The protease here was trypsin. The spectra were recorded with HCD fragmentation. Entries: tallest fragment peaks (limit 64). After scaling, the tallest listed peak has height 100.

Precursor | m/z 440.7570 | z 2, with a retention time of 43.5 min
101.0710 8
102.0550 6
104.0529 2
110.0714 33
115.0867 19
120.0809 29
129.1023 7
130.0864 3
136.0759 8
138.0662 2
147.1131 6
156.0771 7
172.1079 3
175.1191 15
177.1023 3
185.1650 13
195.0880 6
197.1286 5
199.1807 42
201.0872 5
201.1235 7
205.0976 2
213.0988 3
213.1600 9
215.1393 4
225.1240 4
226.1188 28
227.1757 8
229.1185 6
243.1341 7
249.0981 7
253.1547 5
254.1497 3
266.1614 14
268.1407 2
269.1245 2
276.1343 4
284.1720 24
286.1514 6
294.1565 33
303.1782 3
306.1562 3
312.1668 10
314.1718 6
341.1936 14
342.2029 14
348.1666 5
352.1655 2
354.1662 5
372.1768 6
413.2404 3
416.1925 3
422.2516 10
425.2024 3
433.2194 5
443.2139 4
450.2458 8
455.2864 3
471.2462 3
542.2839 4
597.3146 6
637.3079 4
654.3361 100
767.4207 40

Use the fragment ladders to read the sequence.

Precursor (2+) at m/z 440.7570: neutral mass 879.499 Da.

y ladder as read from the C-terminus, with water plus a proton (19.018) as the base:
y1 175.1191: +156.1013 = R
y2 303.1782: +128.0591 = Q
y3 450.2458: +147.0676 = F
y4 597.3146: +147.0688 = F
y5 654.3361: +57.0215 = G
y6 767.4207: +113.0846 = L/I
MH+ minus the last y ion: 113.09 = L/I

The assignment is ILGFFQR, and calculation gives its mass as 879.497 Da. Caveat: nothing in these steps tells L from I.

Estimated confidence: confident
Fragment annotation: 101.0710 [Imm-Q] | 120.0809 [Imm-F] | 175.1191 [y1] | 199.1807 [a2] | 227.1757 [b2] | 286.1514 [y2-NH3] | 303.1782 [y2] | 352.1655 [GFF internal] | 433.2194 [y3-NH3] | 450.2458 [y3] | 597.3146 [y4] | 637.3079 [y5-NH3] | 654.3361 [y5] | 767.4207 [y6]